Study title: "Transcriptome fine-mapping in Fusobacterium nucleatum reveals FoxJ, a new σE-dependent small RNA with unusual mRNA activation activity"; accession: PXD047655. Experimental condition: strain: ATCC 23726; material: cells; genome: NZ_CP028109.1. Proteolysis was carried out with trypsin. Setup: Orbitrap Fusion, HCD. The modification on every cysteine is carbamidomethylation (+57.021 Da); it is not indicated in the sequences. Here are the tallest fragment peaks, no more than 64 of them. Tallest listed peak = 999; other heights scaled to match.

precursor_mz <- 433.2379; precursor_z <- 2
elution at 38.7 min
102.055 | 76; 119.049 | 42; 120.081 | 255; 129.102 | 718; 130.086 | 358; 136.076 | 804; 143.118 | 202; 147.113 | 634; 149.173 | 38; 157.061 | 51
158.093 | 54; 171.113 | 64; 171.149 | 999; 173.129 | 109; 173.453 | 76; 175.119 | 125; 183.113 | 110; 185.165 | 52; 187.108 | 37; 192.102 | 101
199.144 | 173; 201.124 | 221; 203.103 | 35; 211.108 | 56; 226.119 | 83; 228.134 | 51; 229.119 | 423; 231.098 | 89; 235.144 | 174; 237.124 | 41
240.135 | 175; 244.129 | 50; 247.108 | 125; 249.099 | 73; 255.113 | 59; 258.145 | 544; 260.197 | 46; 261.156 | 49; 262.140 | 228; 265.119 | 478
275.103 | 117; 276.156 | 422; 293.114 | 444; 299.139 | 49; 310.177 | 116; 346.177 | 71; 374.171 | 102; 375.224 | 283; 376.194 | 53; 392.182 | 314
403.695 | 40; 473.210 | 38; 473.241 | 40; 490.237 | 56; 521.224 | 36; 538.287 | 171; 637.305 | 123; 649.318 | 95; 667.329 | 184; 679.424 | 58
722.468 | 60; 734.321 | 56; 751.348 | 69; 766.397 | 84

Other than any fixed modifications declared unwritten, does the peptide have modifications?
Nope.

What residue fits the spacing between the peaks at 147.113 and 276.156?
The step is 129.043; glutamate (E) has residue mass 129.043 and matches it.

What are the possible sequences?
VVEYVEK
Estimated confidence: 99%

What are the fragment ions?
y1	147.113
y2	276.156
y3	375.224
y4	538.287
y5	667.329
y6	766.397
b2	199.144
y1-H2O	129.102
y1-NH3	130.086
y2-H2O	258.145
y5-H2O	649.318
b3-H2O	310.177
b4-H2O	473.241
a2	171.149
internal-VE-CO	201.124
internal-VE-H2O	211.108
internal-VE	229.119
internal-EY-CO	265.119
internal-EY-H2O	275.103
internal-EY	293.114
internal-VEY-H2O	374.171
internal-VEY	392.182
internal-EYVE	521.224
imm(E)	102.055
imm(Y)	136.076

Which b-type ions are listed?
b2.